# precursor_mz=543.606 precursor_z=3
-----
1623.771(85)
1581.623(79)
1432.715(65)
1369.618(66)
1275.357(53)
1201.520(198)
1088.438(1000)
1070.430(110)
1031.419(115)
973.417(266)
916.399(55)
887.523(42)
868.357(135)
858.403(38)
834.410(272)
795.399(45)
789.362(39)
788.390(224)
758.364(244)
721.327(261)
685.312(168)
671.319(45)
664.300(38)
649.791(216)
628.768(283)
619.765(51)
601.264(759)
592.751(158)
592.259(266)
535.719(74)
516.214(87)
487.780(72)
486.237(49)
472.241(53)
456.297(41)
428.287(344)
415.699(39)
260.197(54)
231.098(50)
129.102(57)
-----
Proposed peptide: LGYQRTDHDDPALK [0.90]
Modifications: none
Monoisotopic mass: 1627.7954 Da
Protein's organism: Mus musculus
Precursor neutral mass: 1627.796 Da
Residues the ladder does not order: G2-D7, L13-K14
Assigned peaks: y2+ 260.197, y4+ 428.287, y7+ 795.399, y13++ 758.364, b7+ 834.410, b8++ 486.237, b10+ 1201.520, b10++ 601.264, b11++ 649.791, b12+ 1369.618, b12++ 685.312, y1-H2O+ 129.102, b10-H2O++ 592.259, b10-NH3++ 592.751

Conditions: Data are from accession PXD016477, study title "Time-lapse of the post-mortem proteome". The sample under study is from Mus musculus. This study follows the proteome of the mouse mandible (dentary) through post-mortem time to see which cellular pathways persist or change after death. Dentaries from adult male mice kept at 21 °C after death were collected at 1, 3, 6, 24, 96, 168 and 720 h post-mortem, with three or four dentaries per time point, and compared by label-free spectral counting. Experimental condition: strain: CBB6F1; material: mandible (dentary); genotype: wild type; treatment: post-mortem at 21 °C; time: 24 h post-mortem. Proteins were digested with trypsin. The experiment used Q Exactive as its mass spectrometer.